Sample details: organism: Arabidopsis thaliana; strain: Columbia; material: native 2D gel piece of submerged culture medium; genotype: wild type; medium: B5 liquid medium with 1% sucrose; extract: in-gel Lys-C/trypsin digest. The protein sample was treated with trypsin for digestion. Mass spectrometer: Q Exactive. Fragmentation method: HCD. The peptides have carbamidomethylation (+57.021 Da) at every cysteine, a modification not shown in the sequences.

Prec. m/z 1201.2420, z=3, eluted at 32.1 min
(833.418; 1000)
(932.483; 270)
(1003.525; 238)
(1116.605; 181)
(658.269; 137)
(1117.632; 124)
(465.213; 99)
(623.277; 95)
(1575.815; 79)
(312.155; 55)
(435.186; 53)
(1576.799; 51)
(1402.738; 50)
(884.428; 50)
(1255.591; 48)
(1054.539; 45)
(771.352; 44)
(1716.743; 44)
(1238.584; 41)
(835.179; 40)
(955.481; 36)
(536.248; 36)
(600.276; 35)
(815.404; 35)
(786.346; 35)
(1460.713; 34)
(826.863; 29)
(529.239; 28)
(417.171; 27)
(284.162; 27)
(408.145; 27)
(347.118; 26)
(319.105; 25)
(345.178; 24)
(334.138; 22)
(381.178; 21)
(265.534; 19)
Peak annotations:
int. PDV 312.155
int. SAC 319.105
b3-H2O 334.138
int. SSGD 347.118
b4-H2O 435.186
y4 465.213
y5 536.248
y6 623.277
y8-H2O 815.404
y8 833.418
y9 932.483
y10 1003.525
y11 1116.605
b11 1255.591
y16 1575.815
Candidate: YSTTITDLM(ox)NVNAM(ox)GAPDVSSGDILAVPLSACASK
Confidence: probable, 90%
Modifications: oxidation on M9 and oxidation on M14
Molecular formula: C151H249N39O56S3
Error: +1.2 ppm
Intensity explained: 70%
Source protein: LysM domain-containing GPI-anchored protein 1 (LYM1, Q93ZH0)
Residues whose order the peaks leave open: Y1-V11, N12-V19, S20-I24, P28-L29, C32-K35